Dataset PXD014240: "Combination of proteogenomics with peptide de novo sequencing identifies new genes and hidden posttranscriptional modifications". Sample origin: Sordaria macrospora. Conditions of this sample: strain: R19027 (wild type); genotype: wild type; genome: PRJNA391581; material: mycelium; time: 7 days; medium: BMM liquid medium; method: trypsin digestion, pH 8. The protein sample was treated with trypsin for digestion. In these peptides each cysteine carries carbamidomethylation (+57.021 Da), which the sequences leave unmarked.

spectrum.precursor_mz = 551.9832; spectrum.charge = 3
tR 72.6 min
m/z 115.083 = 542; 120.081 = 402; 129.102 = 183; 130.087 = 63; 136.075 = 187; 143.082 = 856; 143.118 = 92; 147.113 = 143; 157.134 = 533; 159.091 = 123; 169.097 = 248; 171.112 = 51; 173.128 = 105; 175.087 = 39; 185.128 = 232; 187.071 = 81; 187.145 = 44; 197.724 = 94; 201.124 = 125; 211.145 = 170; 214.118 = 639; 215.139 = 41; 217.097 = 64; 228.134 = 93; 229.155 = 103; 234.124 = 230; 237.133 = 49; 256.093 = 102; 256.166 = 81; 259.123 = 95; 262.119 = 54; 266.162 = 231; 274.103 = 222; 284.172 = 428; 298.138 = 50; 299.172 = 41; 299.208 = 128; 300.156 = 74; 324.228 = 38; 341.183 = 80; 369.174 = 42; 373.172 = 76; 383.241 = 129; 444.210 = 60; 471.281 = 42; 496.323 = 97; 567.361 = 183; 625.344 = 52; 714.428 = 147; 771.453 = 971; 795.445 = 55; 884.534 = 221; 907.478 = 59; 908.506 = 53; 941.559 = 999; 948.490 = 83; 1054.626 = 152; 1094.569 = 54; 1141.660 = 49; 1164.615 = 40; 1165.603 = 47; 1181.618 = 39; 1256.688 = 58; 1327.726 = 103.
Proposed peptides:
- AAAIADSLGLGFALVHK (99%)
Elemental formula: C76H124N20O21 | Monoisotopic mass: 1652.9250 Da | Precursor error: +1.7 ppm | Explained intensity: 73% | Cleavages seen: 15 of 16 | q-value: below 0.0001 | Neutral mass: 1652.928 Da | Order taken from the database: none
Assigned peaks: y9+ (941.559), y7+ (771.453), b2+ (143.082), b3+ (214.118), int AI-CO (157.134), y2+ (284.172), imm(F) (120.081), int AI (185.128), y2-H2O+ (266.162), int ADS (274.103), y8+ (884.534), y1-H2O+ (129.102), y5+ (567.361), y10+ (1054.626), y6+ (714.428), y1+ (147.113), y3+ (383.241), int SL (201.124), int SL-CO (173.128), y13+ (1327.726), int ADS-H2O (256.093), y4+ (496.323), int GLG (228.134), int LG-CO (143.118), int AAI (256.166), int AD (187.071), int DSLG (373.172), int IAD (300.156), y1-NH3+ (130.087), y12+ (1256.688), int LG (171.112), int VH (237.133), y11+ (1141.660), y9++ (471.281)